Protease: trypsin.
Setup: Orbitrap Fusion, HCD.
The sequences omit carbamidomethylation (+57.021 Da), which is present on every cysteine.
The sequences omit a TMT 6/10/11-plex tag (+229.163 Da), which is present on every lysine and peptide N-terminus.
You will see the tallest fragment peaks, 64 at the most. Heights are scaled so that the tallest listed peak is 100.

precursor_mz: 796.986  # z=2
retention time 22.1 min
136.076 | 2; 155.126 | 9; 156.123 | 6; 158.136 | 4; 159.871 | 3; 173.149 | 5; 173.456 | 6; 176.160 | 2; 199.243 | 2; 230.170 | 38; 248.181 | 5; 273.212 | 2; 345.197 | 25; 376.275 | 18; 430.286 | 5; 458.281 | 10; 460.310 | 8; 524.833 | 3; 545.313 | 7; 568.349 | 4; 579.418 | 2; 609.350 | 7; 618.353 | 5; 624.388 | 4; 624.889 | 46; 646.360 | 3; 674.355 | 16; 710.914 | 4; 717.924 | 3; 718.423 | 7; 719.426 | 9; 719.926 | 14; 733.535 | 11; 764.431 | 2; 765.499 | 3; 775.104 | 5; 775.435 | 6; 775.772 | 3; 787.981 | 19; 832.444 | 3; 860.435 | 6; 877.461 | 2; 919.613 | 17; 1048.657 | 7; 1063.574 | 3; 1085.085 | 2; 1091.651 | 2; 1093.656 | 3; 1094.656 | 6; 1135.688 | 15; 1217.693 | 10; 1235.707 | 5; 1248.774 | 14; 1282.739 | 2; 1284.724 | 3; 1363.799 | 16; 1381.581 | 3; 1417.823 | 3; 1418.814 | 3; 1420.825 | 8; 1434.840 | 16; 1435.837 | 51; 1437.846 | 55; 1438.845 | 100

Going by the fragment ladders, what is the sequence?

With a charge of 2+, the precursor at m/z 796.986 amounts to 1591.957 Da as a neutral molecule.

y series (read from the C-terminus; start 19.018, water plus a proton):
y1 376.275: +357.257 = K(+229.16)
y2 733.535: +357.260 = K(+229.16)
y3 919.613: +186.078 = W
y4 1048.657: +129.044 = E
y5 1135.688: +87.031 = S
y6 1248.774: +113.086 = L/I
Last y ion to whole peptide (MH+): 344.19 = D with the terminal +229.16

From the N-terminus, the b series, with one proton (1.007) as its origin:
b1 345.197: +344.190 = D with the terminal +229.16
b2 458.281: +113.084 = L/I
b3 545.313: +87.032 = S
b4 674.355: +129.042 = E
b5 860.435: +186.080 = W
b6 1217.693: +357.258 = K(+229.16)
End of the b ladder to MH+ - H2O: 357.26 = K(+229.16)

The matched peptide is DLSEWKK, calculated mass 1591.954 Da. The steps do not tell L from I, so the letters chosen there are not shown by the ladders.

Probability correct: 99%
Annotation: 230.170 = whole tag, 345.197 = b1, 376.275 = y1, 430.286 = a2, 458.281 = b2, 524.833 = y4++, 545.313 = b3, 568.349 = y5++, 609.350 = b6++, 624.889 = y6++, 646.360 = a4, 674.355 = b4, 733.535 = y2, 787.981 = precursor-H2O++, 832.444 = a5, 860.435 = b5, 919.613 = y3, 1048.657 = y4, 1135.688 = y5, 1217.693 = b6, 1248.774 = y6